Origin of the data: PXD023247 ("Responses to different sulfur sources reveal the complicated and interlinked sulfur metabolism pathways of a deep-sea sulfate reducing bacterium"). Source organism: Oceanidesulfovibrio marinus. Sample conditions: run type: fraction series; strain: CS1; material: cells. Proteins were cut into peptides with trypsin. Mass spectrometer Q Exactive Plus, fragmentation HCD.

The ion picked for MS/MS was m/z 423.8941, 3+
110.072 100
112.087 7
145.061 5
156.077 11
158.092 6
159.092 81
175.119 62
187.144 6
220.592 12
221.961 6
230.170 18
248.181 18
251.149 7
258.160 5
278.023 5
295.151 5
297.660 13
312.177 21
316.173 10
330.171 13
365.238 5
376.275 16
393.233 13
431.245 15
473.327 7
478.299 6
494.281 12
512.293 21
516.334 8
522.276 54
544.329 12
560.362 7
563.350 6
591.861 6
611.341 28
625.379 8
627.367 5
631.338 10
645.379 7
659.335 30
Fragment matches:
m/z 175.119: y1 +R
m/z 312.177: y2 +H
m/z 611.341: y4 +WL
m/z 393.233: b1 +(+229.16)-Y
m/z 522.276: b2 +E
m/z 659.335: b3 +H
m/z 330.171: b3++
m/z 158.092: y1-NH3
m/z 295.151: y2-NH3
m/z 297.660: y4-NH3++
m/z 365.238: a1
m/z 494.281: a2
m/z 631.338: a3
m/z 251.149: int. LH
m/z 110.072: immonium H
m/z 112.087: immonium R-NH3
m/z 159.092: immonium W
m/z 230.170: whole tag
Sequence: (+229.16)-YEHWLHR
Assignment confidence: 98%
Mods: a TMT 6/10/11-plex tag on the N-terminus | Monoisotopic mass: 1268.6617 Da | Intensity explained: 71% | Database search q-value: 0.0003 | Precursor neutral mass: 1268.660 Da
Looks chimeric with: (+229.16)-SGGITISHLR, 3+, precursor 423.92. Ions: b3 431.245, y4 512.293, b4 544.329, y5 625.379, b5 645.379